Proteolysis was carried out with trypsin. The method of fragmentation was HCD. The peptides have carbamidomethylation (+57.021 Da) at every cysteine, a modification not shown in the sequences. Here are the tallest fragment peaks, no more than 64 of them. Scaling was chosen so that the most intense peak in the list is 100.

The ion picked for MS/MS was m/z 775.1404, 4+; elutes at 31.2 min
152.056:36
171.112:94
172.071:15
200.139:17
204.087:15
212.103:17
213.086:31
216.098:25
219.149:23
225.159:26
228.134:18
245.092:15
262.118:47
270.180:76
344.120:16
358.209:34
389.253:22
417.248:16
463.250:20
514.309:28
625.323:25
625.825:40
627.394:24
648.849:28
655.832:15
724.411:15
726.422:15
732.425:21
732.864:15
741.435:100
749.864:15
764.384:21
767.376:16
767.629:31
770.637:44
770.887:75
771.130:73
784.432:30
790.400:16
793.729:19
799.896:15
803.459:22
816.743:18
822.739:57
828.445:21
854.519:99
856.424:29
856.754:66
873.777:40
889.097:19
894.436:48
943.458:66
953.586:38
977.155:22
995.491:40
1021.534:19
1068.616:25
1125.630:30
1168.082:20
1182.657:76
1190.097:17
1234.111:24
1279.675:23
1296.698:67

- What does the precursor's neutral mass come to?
  That works out to 3096.532 Da: (m/z − 1.00728) × 4.

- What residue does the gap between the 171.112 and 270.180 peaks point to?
  The difference is 99.068, which corresponds to valine (V), residue mass 99.068.

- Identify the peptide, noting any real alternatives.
  IGVFNTSGGSHSGQNSGTLNGGDVINLRPNK 0.99

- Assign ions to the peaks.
  b2+ (171.112); int. NG (172.071); int. LN-CO (200.139); int. PN (212.103); int. NT (216.098); int. LN (228.134); int. FN (262.118); b3+ (270.180); int. NGGD (344.120); y3+ (358.209); a4+ (389.253); b4+ (417.248); y4+ (514.309); y5+ (627.394); y12++ (648.849); y6-NH3+ (724.411); y6+ (741.435); prec-H2O++++ (770.637); prec-NH3++++ (770.887); prec-NH3++++ isotope (771.130); y15++ (784.432); y24+++ (793.729); y25+++ (822.739); y7+ (854.519); y26+++ (856.424); y26+++ isotope (856.754); y27+++ (894.436); y28+++ (943.458); y8+ (953.586); y30+++ (995.491); y9+ (1068.616); y10+ (1125.630); y11+ (1182.657); y24++ (1190.097); y12-NH3+ (1279.675); y12+ (1296.698)

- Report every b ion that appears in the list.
  b2, b3 and b4.

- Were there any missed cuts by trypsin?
  None were missed.

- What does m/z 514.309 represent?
  That's y4+ at m/z 514.309, in other words the last 4 residues (RPNK), charge 1+.